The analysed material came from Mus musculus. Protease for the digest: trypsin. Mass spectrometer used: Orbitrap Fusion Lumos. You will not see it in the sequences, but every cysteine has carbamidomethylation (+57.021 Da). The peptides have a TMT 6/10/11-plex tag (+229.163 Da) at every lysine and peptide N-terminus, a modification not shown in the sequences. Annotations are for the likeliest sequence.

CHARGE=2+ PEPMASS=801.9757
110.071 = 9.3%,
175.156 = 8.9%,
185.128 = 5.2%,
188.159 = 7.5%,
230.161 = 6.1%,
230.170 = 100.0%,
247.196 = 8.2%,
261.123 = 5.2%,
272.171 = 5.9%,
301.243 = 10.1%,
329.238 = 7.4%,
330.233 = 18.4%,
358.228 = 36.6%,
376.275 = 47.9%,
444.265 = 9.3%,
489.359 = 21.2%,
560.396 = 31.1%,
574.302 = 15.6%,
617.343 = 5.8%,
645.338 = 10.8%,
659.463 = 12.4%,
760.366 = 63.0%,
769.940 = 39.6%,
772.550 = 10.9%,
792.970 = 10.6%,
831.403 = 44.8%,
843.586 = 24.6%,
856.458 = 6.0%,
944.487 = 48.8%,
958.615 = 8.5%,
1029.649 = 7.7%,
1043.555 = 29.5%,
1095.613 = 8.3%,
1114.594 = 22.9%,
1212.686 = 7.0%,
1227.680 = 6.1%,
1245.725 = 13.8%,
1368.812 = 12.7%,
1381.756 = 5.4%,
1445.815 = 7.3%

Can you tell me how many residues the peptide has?
11 residues long.

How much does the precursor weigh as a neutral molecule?
Subtract 1.00728 from the m/z and multiply the result by 2: 1601.937 Da.

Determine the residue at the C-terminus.
Lysine (K)

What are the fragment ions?
376.275 = y1 +K, 489.359 = y2 +L, 560.396 = y3 +A, 659.463 = y4 +V, 772.550 = y5 +L, 843.586 = y6 +A, 958.615 = y7 +D, 1029.649 = y8 +A, 1245.725 = y10 +SE, 358.228 = b1 +Q, 574.302 = b3 +SE, 645.338 = b4 +A, 760.366 = b5 +D, 831.403 = b6 +A, 944.487 = b7 +L, 1043.555 = b8 +V, 1114.594 = b9 +A, 1227.680 = b10 +L, 330.233 = a1, 617.343 = a4, 792.970 = parent-18(2+), 185.128 = int(AL), 230.170 = intact tag

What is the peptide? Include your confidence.
QSEADALVALK
Assignment confidence: very high
Also possible: none found